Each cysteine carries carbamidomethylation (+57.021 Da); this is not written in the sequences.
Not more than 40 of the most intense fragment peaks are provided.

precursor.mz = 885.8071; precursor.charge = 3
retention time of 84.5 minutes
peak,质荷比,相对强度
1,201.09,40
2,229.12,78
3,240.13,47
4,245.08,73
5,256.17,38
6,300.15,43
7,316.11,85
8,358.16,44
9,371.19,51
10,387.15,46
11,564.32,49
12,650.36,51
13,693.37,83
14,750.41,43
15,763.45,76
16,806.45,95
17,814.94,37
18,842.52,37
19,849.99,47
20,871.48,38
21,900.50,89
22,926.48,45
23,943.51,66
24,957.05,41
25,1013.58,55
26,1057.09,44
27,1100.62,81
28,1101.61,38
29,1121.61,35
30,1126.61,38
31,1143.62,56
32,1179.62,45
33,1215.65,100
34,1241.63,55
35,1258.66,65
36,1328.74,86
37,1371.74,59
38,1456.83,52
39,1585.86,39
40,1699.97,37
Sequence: none found

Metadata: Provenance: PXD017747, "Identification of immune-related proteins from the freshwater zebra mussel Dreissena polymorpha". The biological source of the sample is Dreissena polymorpha. The digest was prepared with trypsin. Measurements were performed with Q Exactive HF as the instrument.